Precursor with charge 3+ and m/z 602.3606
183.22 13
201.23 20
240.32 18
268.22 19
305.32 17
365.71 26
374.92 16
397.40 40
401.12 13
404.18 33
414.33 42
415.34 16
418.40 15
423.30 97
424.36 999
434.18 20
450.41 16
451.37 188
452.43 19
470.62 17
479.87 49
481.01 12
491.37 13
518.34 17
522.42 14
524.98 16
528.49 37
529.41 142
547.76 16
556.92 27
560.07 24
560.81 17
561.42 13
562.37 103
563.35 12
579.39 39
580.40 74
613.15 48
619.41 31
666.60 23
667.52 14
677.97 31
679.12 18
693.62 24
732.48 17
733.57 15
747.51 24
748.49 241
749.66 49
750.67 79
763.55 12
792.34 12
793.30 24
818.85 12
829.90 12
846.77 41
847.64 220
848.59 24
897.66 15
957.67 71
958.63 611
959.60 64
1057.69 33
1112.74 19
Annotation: 424.36 (y5++), 958.63 (b6), 748.49 (b4), 847.64 (y5), 451.37 (y1), 529.41 (y7++), 562.37 (y2-H2O), 423.30 (b5++), 580.40 (y2), 959.60 (b6 isotope), 749.66 (b4 isotope), 479.87 (b6++), 414.33 (b5-H2O++), 528.49 (b7++), 1057.69 (y7), 677.97 (b10++), 619.41 (b3), 556.92 (b8++), 693.62 (y3), 848.59 (y5 isotope), 452.43 (y1 isotope), 563.35 (y2-H2O isotope)
Best hit: [+304.2054]-VNTEPLPGIEK[+304.2054]
Confidence in the match: almost certain, 99%
Molecular formula: C67[13C]14H137N19[15N]2O24
Calculated monoisotopic mass: 1804.0556 Da
Mass error: +2.4 ppm
Bonds covered: 8 of 10
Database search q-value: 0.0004
Precursor neutral mass: 1804.060 Da
Stretches of unproven order: V1-T3

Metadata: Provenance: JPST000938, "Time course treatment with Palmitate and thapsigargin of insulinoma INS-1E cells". Origin (species): Rattus rattus. Recorded for this sample: material: INS-1E insulinoma cells; strain: INS-1E. Digestion was done with trypsin. Acquired on LTQ Orbitrap Velos with CID. Fragment tolerance: 0.5 m/z.